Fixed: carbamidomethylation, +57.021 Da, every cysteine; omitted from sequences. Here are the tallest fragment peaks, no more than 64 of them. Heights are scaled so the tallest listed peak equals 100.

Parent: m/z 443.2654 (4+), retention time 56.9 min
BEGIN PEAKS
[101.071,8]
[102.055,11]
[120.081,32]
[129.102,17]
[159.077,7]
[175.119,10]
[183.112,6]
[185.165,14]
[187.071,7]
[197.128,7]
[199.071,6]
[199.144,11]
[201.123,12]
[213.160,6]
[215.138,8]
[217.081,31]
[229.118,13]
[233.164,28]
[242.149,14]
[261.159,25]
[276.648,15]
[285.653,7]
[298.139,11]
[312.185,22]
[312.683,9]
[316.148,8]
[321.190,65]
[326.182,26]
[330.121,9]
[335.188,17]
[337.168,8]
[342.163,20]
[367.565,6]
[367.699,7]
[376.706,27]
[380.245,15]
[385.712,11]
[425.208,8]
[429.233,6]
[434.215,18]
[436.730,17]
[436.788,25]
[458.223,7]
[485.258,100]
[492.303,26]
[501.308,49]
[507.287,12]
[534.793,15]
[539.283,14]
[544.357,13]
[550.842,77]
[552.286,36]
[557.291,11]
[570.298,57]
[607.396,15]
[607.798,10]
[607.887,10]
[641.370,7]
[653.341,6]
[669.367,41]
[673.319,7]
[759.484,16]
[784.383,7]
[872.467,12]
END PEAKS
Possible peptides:
1. LQESVIVEISKKQIR (confident, 99%)
Modified residues: none
Chemical formula: C78H140N22O24
Calculated monoisotopic mass: 1769.0411 Da
Mass error: -4.8 ppm
Matched intensity: 28%
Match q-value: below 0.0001
Neutral mass: 1769.032 Da
Stretches of unproven order: L1-Q2, E3-S4, S10-K11, K12-I14
Ions assigned: 101.071 is imm Q, 102.055 is imm E, 175.119 is y1, 242.149 is b2, 298.139 is internal ESV-H2O, 316.148 is internal ESV, 367.565 is y9+++, 380.245 is y6++, 429.233 is internal ESVI, 436.788 is y7++, 458.223 is b4, 492.303 is y8-H2O++, 501.308 is y8++, 539.283 is b5-H2O, 544.357 is y4, 550.842 is y9++, 557.291 is b5, 653.341 is b6-NH3, 759.484 is y6

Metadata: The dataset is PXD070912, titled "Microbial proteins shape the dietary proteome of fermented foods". Metaproteomic survey of 17 fermented foods, each analysed in triplicate, to measure how much microbial protein contributes to the food proteome. This subset holds three tempeh runs. The sample: material: tempeh; extract: SDS lysate, S-Trap tryptic peptides. Digestion protease: trypsin. Spectra from Orbitrap Exploris 480, fragmentation method HCD.